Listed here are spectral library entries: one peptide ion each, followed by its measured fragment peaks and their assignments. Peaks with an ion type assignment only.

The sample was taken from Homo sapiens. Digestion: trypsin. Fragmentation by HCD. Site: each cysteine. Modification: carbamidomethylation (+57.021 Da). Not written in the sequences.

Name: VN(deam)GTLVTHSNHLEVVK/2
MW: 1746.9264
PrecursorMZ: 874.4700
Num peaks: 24
129.102 516 y(1)-H2O
130.087 199 y(1)-NH3
147.113 535 y(1)
246.181 377 y(2)
345.249 216 y(3)
458.263 254 a(5)
468.248 295 b(5)-H2O
486.258 345 b(5)
581.285 252 b(11)++
637.825 197 b(12)++
702.344 832 b(13)++
702.850 843 b(13)++ iso1
751.887 495 b(14)++
752.388 583 b(14)++ iso1
767.424 319 y(14)++
767.922 358 y(14)++ iso1
801.418 208 b(15)++
801.922 229 b(15)++ iso1
824.937 398 y(15)++
865.461 485 p-H2O++
925.510 289 y(8)
1062.570 398 y(9)
1163.618 999 y(10)
1262.685 369 y(11)
Conf.: almost certain, 99%

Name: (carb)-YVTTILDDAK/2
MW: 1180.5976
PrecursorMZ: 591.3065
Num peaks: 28
129.102 123 y(1)-H2O
130.086 77 y(1)-NH3
136.076 616 Y immonium
147.113 129 y(1)
179.082 999 a(1)
187.144 82 internal TI-CO
207.076 670 b(1)
215.139 113 internal TI
218.150 255 y(2)
229.119 43 internal LD
298.176 162 internal TTI-H2O
306.145 179 b(2)
316.186 55 internal TTI
333.177 192 y(3)
342.203 47 internal ILD
344.145 119 internal LDD
389.184 84 b(3)-H2O
415.183 59 internal LDDA
430.193 42 y(4)-H2O
448.203 238 y(4)
457.230 51 internal ILDD
490.231 90 b(4)-H2O
561.287 391 y(5)
674.372 239 y(6)
775.419 191 y(7)
858.457 46 y(8)-H2O
876.466 445 y(8)
975.536 123 y(9)
Conf.: almost certain, 99%